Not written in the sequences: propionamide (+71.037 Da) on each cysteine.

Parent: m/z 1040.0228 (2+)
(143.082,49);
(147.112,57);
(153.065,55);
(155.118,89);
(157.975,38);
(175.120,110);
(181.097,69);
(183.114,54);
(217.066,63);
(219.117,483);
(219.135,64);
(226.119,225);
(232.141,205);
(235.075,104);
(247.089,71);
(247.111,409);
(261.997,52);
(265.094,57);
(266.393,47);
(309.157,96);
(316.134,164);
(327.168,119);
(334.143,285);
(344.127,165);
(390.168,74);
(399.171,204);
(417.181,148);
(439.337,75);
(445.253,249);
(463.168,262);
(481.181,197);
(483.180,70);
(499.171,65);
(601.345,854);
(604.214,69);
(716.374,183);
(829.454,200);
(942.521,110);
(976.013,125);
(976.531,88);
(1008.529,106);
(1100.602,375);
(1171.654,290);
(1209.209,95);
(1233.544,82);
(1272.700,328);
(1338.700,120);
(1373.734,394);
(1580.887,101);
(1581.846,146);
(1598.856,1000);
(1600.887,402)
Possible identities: {"M(+15.99)VSM(+15.99)PQTTAGTILDGVNVGR": "firm, 99%"}
PTMs: oxidation on M1 and oxidation on M4 | Elemental formula: C85H147N25O31S2 | Theoretical neutral mass: 2078.0136 Da | Share of listed intensity explained: 74% | Bond coverage: 13 of 19 | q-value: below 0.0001 | Source protein: Supervillin (SVIL, O95425) | Residues: 1715-1734 | Taxon: Homo sapiens | Observed mass: 2078.031 Da | Stretches of unproven order: M1-V2, P5-Q6, G10-I12, G15-V16, N17-V18
Marked peaks: 175.120 -> y1, 232.141 -> y2, 445.253 -> y4, 601.345 -> y6, 716.374 -> y7, 829.454 -> y8, 1100.602 -> y11, 1171.654 -> y12, 1272.700 -> y13, 1373.734 -> y14, 1598.856 -> y16, 247.111 -> b2, 334.143 -> b3, 481.181 -> b4, 1581.846 -> y16-NH3, 183.114 -> b2-CH4SO, 316.134 -> b3-H2O, 417.181 -> b4-CH4SO, 463.168 -> b4-H2O, 1233.544 -> b12-NH3, 219.117 -> a2, 217.066 -> int SM(+15.99)-H2O, 226.119 -> int PQ, 235.075 -> int SM(+15.99), 309.157 -> int PQT-H2O, 327.168 -> int PQT

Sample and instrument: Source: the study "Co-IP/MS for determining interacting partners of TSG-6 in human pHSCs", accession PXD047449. This one is from Homo sapiens. Digested with trypsin. Spectra were recorded on Orbitrap Fusion using HCD fragmentation.